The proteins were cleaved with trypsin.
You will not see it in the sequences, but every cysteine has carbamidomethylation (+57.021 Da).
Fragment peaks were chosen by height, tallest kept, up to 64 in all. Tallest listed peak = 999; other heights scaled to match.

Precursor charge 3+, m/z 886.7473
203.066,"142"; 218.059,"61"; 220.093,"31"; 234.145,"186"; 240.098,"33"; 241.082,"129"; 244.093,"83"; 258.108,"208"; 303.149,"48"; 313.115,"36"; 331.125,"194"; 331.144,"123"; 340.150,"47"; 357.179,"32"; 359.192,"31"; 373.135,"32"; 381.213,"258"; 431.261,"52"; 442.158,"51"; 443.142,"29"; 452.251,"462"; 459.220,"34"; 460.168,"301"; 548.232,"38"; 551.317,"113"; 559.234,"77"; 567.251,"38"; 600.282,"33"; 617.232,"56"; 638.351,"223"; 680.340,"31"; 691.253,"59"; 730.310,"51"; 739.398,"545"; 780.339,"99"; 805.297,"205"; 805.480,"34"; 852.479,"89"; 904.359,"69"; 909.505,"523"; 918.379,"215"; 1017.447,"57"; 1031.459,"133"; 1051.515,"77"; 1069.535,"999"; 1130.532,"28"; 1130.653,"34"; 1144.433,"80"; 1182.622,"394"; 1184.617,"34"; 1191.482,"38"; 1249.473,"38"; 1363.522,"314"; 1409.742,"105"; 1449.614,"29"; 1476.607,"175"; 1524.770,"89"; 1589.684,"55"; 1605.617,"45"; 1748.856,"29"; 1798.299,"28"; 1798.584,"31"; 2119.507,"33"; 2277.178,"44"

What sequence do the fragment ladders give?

The precursor appears at m/z 886.7473 with charge 3+; its neutral mass is 2657.220 Da.

The y series is read from the C-terminus and starts from water plus a proton (19.018):
y2 234.145: +215.127 = a gap, perhaps K + S
y3 381.213: +147.068 = F
y4 452.251: +71.038 = A
y5 551.317: +99.066 = V
y6 638.351: +87.034 = S
y7 739.398: +101.047 = T
y8 852.479: +113.081 = L/I
y9 909.505: +57.026 = G
y10 1069.535: +160.030 = C(+57.02)
y11 1182.622: +113.087 = L/I
y13 1409.742: +227.120 = a gap, perhaps A + R, or L/I + N, or Q + V
y14 1524.770: +115.028 = D
y16 1748.856: +224.086 = a gap, perhaps H + S
Step from the last y ion to MH+: 909.37 = unidentified residues

The b ladder begins at 1.007 (a proton) and is read from the N-terminus:
b2 203.066: +202.059 = a gap, perhaps A + M, or D + S
b3 331.125: +128.059 = Q
b4 460.168: +129.043 = E
b5 559.234: +99.066 = V
b 1249.473: +690.239 = unidentified residues
b 1363.522: +114.049 = N
b 1476.607: +113.085 = L/I
b 1589.684: +113.077 = L/I

The complement of y 1748.856 lies 351.14 from b 559.234: unidentified residues

Result: [202.059]QEV[351.14][224.086]DNLLCGLTSVAF[215.127], incomplete where a mass is shown. L is written for L/I.

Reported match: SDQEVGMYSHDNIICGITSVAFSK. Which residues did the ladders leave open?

202.059 = SD (calculated 202.059)
351.14 = GMY (calculated 351.125)
224.086 = SH (calculated 224.091)
215.127 = SK (calculated 215.127)
Total: 2657.210 Da calculated, 2657.220 Da from the precursor.

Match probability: 99%
Identified fragments: 203.066 (b(2)), 218.059 (internal CG), 234.145 (y(2)), 240.098 (internal QE-H2O), 244.093 (internal DQ), 258.108 (internal QE), 313.115 (b(3)-H2O), 331.125 (b(3)), 331.144 (internal ICG), 357.179 (internal QEV), 359.192 (internal GITS), 373.135 (internal DQE), 381.213 (y(3)), 442.158 (b(4)-H2O), 443.142 (b(4)-NH3), 452.251 (y(4)), 460.168 (b(4)), 551.317 (y(5)), 559.234 (b(5)), 638.351 (y(6)), 739.398 (y(7)), 852.479 (y(8)), 909.505 (y(9)), 1051.515 (y(10)-H2O), 1069.535 (y(10)), 1182.622 (y(11)), 1249.473 (b(11)), 1363.522 (b(12)), 1409.742 (y(13)), 1476.607 (b(13)), 1524.770 (y(14)), 1589.684 (b(14)), 1748.856 (y(16))